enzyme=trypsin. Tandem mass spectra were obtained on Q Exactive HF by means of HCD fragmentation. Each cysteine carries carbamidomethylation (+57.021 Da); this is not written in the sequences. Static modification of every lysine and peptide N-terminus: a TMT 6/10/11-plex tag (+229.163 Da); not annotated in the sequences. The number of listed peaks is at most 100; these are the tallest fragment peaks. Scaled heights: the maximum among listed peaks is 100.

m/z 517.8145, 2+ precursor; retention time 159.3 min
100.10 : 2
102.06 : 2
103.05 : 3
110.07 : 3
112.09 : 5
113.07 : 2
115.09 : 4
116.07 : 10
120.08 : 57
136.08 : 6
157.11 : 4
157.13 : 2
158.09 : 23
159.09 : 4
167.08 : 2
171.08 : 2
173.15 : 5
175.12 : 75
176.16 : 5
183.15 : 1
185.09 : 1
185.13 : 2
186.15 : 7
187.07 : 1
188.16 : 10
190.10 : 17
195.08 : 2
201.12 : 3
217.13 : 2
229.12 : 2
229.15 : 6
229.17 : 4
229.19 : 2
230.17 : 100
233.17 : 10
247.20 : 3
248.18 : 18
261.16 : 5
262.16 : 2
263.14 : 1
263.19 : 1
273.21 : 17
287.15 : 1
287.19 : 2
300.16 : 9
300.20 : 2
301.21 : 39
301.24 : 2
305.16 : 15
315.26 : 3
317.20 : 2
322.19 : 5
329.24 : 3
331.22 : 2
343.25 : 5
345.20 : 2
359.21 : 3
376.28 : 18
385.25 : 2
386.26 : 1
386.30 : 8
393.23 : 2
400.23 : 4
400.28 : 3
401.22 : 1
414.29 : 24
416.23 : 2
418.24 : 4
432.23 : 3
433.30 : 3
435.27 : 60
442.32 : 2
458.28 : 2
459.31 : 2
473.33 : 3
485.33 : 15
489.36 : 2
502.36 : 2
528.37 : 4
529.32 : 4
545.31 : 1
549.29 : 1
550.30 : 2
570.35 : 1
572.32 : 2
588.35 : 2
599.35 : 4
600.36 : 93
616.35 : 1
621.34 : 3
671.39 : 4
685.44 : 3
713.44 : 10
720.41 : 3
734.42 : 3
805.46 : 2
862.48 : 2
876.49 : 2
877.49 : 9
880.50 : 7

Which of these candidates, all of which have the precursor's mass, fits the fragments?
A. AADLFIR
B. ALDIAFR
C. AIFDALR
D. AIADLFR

It's D: AIADLFR. The counts of b and y ions that match are 5 for A, 8 for B, 5 for C and 11 for D.

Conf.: 99%
Identified fragments: 230.17 [intact tag] | 600.36 [b4] | 175.12 [y1] | 435.27 [y3] | 120.08 [F immonium] | 301.21 [b1] | 414.29 [b2] | 158.09 [y1-NH3] | 273.21 [a1] | 305.16 [y2-NH3] | 485.33 [b3] | 233.17 [internal LF-CO] | 713.44 [b5] | 300.16 [internal IAD] | 386.30 [a2] | 322.19 [y2] | 112.09 [R-NH3 immonium] | 261.16 [internal LF] | 418.24 [y3-NH3] | 157.11 [y1-H2O] | 734.42 [y6] | 621.34 [y5] | 685.44 [a5] | 201.12 [internal DL-CO] | 157.13 [internal IA-CO] | 550.30 [y4] | 229.12 [internal DL] | 185.13 [internal IA] | 187.07 [internal AD]